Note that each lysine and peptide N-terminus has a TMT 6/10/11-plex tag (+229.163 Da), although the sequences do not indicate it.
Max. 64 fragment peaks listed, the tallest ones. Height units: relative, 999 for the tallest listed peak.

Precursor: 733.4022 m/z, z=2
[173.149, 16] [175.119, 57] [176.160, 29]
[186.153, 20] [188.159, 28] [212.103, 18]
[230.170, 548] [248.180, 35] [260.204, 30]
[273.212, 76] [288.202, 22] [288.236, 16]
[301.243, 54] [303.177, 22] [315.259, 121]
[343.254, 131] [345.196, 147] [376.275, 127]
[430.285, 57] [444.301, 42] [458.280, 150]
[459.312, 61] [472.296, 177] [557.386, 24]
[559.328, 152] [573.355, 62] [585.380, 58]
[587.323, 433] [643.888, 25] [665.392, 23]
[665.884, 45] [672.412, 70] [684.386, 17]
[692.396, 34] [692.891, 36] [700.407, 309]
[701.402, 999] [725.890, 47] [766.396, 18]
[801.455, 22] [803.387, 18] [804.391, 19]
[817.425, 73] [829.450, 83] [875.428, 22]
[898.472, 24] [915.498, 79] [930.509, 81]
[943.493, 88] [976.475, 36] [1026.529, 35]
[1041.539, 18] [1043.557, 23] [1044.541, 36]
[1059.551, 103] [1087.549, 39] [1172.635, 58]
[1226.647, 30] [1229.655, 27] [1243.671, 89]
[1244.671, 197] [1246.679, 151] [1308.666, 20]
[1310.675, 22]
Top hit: IELDENM(ox)K
Confidence: confident, 99%
Other candidates: none found
PTMs: oxidation on M7
Formula: C57[13C]8H110N12[15N]2O21S
Calculated mass: 1464.7900 Da
Intensity explained: 58%
Cleavages seen: 7 of 7
Protein match: Rhea, isoform B (rhea, Q9VSL8)
Location: 2340-2347
Organism: Drosophila melanogaster
Precursor neutral mass: 1464.790 Da
Peak identities:
- intact tag, 230.170
- a1, 315.259
- b1, 343.254
- y1, 376.275
- a2, 444.301
- y2-64, 459.312
- b2, 472.296
- a3, 557.386
- y3-64, 573.355
- b3, 585.380
- a4, 672.412
- b4, 700.407
- p-64^2+, 701.402
- y4, 766.396
- a5, 801.455
- y5-64, 817.425
- b5, 829.450
- a6, 915.498
- y6-64, 930.509
- b6, 943.493
- b7-64, 1026.529
- y7-64, 1059.551

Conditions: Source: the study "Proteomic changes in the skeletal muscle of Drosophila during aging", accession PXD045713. Material from Drosophila melanogaster was analysed. Experimental condition: run type: fraction series; strain: w1118; material: thorax (skeletal muscle), male; mixed conditions: age 1 week and 8 weeks; fraction: 10. The sample was digested using trypsin. Which instrument and fragmentation? Orbitrap Fusion and HCD.